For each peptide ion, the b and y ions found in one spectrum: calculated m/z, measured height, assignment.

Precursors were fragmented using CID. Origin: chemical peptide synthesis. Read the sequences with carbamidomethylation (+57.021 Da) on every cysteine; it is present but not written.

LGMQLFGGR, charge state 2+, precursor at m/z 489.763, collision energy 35
[171.113, 2.0] "b2"
[175.119, 2.0] "y1"
[232.140, 6.0] "y2"
[289.162, 46.0] "y3"
[302.153, 7.0] "b3"
[339.190, 5.0] "y6++"
[404.710, 55.0] "y7++"
[430.212, 27.0] "b4"
[433.221, 4.0] "y8++"
[436.230, 100.0] "y4"
[543.296, 35.0] "b5"
[549.314, 71.0] "y5"
[677.373, 47.0] "y6"
[690.364, 19.0] "b6"
[747.386, 2.0] "b7"
[808.413, 9.0] "y7"
[865.435, 17.0] "y8"

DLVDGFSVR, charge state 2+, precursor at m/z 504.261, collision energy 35
[175.119, 2.0] "y1"
[229.118, 48.0] "b2"
[274.187, 5.0] "y2"
[283.158, 7.0] "y5++"
[328.187, 29.0] "b3"
[361.219, 18.0] "y3"
[390.206, 13.0] "y7++"
[443.214, 12.0] "b4"
[446.748, 2.0] "y8++"
[508.288, 1.0] "y4"
[565.309, 24.0] "y5"
[647.304, 11.0] "b6"
[680.336, 100.0] "y6"
[734.336, 2.0] "b7"
[779.405, 75.0] "y7"
[833.404, 2.0] "b8"

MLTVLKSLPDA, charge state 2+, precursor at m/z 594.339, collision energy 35
[245.132, 10.0] "b2"
[302.135, 70.0] "y3"
[346.180, 8.3] "b3"
[415.219, 8.3] "y4"
[443.775, 1.7] "b8++"
[445.248, 8.3] "b4"
[472.277, 6.7] "y9++"
[492.302, 6.7] "b9++"
[502.251, 5.0] "y5"
[528.819, 6.7] "y10++"
[549.815, 11.7] "b10++"
[558.332, 21.7] "b5"
[630.346, 25.0] "y6"
[686.427, 8.3] "b6"
[743.430, 40.0] "y7"
[773.459, 10.0] "b7"
[842.498, 18.3] "y8"
[886.543, 100.0] "b8"
[943.546, 50.0] "y9"
[1056.630, 1.7] "y10"

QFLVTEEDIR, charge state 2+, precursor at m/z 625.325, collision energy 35
[276.134, 10.3] "b2"
[288.203, 27.6] "y2"
[389.218, 13.8] "b3"
[403.230, 10.3] "y3"
[487.761, 3.4] "y8++"
[488.287, 17.2] "b4"
[532.273, 27.6] "y4"
[561.295, 24.1] "y9++"
[589.334, 20.7] "b5"
[661.315, 20.7] "y5"
[718.377, 6.9] "b6"
[762.363, 100.0] "y6"
[847.420, 3.4] "b7"
[861.431, 31.0] "y7"
[962.447, 13.8] "b8"
[974.515, 20.7] "y8"
[1075.531, 6.9] "b9"
[1121.584, 13.8] "y9"

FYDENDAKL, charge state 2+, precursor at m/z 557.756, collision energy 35
[260.197, 6.0] "y2"
[311.139, 18.0] "b2"
[331.234, 9.0] "y3"
[426.166, 13.0] "b3"
[446.261, 3.0] "y4"
[484.222, 3.0] "y8++"
[492.209, 4.0] "b8++"
[669.251, 2.0] "b5"
[689.346, 11.0] "y6"
[784.278, 9.0] "b6"
[804.373, 100.0] "y7"
[855.316, 10.0] "b7"
[967.437, 8.0] "y8"
[983.411, 6.0] "b8"

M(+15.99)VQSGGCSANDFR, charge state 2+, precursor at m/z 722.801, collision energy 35
[247.111, 14.0] "b2"
[322.187, 41.0] "y2"
[375.170, 23.0] "b3"
[435.182, 2.0] "y7++"
[437.214, 16.0] "y3"
[462.202, 13.0] "b4"
[492.204, 2.0] "y9++"
[519.223, 3.0] "b5"
[551.257, 29.0] "y4"
[576.245, 6.0] "b6"
[599.749, 38.0] "y11++"
[622.294, 18.0] "y5"
[649.283, 3.0] "y12++"
[709.326, 36.0] "y6"
[736.275, 7.0] "b7"
[823.307, 6.0] "b8"
[869.357, 18.0] "y7"
[894.344, 13.0] "b9"
[926.378, 32.0] "y8"
[983.400, 57.0] "y9"
[1008.387, 10.0] "b10"
[1070.432, 100.0] "y10"
[1123.414, 28.0] "b11"
[1198.491, 49.0] "y11"
[1270.483, 10.0] "b12"
[1297.559, 2.0] "y12"

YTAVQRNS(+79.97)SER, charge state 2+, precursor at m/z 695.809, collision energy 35
[265.118, 11.0] "b2"
[304.162, 9.0] "y2"
[336.155, 4.0] "b3"
[391.194, 100.0] "y3"
[414.672, 2.0] "y6++"
[417.217, 2.0] "b7++"
[435.224, 13.0] "b4"
[478.701, 18.0] "y7++"
[500.716, 2.0] "b8++"
[528.235, 28.0] "y8++"
[544.232, 2.0] "b9++"
[558.192, 16.0] "y4"
[563.282, 4.0] "b5"
[563.754, 74.0] "y9++"
[608.753, 4.0] "b10++"
[614.278, 37.0] "y10++"
[672.235, 35.0] "y5"
[719.383, 23.0] "b6"
[828.336, 39.0] "y6"
[833.426, 23.0] "b7"
[956.395, 33.0] "y7"
[1000.425, 15.0] "b8"
[1055.463, 9.0] "y8"
[1087.457, 8.0] "b9"
[1126.500, 3.0] "y9"
[1216.499, 20.0] "b10"

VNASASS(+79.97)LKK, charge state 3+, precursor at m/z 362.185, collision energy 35
[147.113, 1.1] "y1"
[194.650, 2.3] "y3++"
[214.119, 33.0] "b2"
[285.156, 9.1] "b3"
[321.665, 1.1] "y5++"
[357.183, 2.3] "y6++"
[372.188, 3.4] "b4"
[388.292, 4.5] "y3"
[400.699, 18.2] "y7++"
[436.218, 100.0] "y8++"
[443.225, 2.3] "b5"
[469.721, 1.1] "b9++"
[493.239, 59.1] "y9++"

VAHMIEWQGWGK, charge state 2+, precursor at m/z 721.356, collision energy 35
[308.172, 19.0] "b3"
[390.214, 4.0] "y3"
[439.212, 14.0] "b4"
[445.711, 2.0] "y7++"
[447.235, 14.0] "y4"
[552.296, 21.0] "b5"
[567.774, 2.0] "y9++"
[575.294, 7.0] "y5"
[636.303, 100.0] "y10++"
[648.303, 2.0] "b11++"
[671.822, 13.0] "y11++"
[681.339, 17.0] "b6"
[761.373, 23.0] "y6"
[867.418, 10.0] "b7"
[890.416, 42.0] "y7"
[995.477, 14.0] "b8"
[1003.500, 53.0] "y8"
[1052.498, 6.0] "b9"
[1134.540, 39.0] "y9"
[1238.578, 16.0] "b10"
[1271.599, 2.0] "y10"
[1295.599, 4.0] "b11"

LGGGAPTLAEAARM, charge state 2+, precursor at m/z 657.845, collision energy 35
[306.159, 4.0] "y2"
[356.193, 17.0] "b5"
[377.197, 4.0] "y3"
[448.234, 8.0] "y4"
[480.253, 14.0] "y9++"
[515.771, 2.0] "y10++"
[554.293, 1.0] "b7"
[572.793, 3.0] "y12++"
[577.276, 10.0] "y5"
[583.320, 12.0] "b13++"
[601.303, 4.0] "y13++"
[648.313, 19.0] "y6"
[667.377, 2.0] "b8"
[738.414, 4.0] "b9"
[761.397, 5.0] "y7"
[862.445, 3.0] "y8"
[867.457, 4.0] "b10"
[938.494, 2.0] "b11"
[959.498, 100.0] "y9"
[1009.531, 3.0] "b12"
[1030.535, 3.0] "y10"
[1087.556, 1.0] "y11"
[1144.578, 1.0] "y12"

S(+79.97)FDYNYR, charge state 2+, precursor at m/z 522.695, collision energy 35
[175.119, 23.0] "y1"
[308.148, 4.0] "y4++"
[315.074, 35.0] "b2"
[338.182, 47.0] "y2"
[430.101, 44.0] "b3"
[439.196, 6.0] "y6++"
[452.225, 81.0] "y3"
[593.164, 17.0] "b4"
[615.289, 100.0] "y4"
[707.207, 17.0] "b5"
[730.315, 81.0] "y5"
[870.271, 14.0] "b6"
[877.384, 2.0] "y6"

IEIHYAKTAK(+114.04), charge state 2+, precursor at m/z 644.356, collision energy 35
[243.134, 14.0] "b2"
[261.156, 22.0] "y1"
[332.193, 7.0] "y2"
[356.218, 3.0] "b3"
[364.192, 1.0] "b6++"
[398.222, 2.0] "y6++"
[433.241, 14.0] "y3"
[466.751, 87.0] "y7++"
[493.277, 30.0] "b4"
[514.282, 8.0] "b9++"
[523.293, 100.0] "y8++"
[561.336, 18.0] "y4"
[587.814, 48.0] "y9++"
[632.373, 98.0] "y5"
[656.340, 23.0] "b5"
[727.377, 17.0] "b6"
[795.436, 92.0] "y6"
[855.472, 10.0] "b7"
[932.495, 31.0] "y7"
[956.520, 6.0] "b8"
[1027.557, 24.0] "b9"
[1045.579, 9.0] "y8"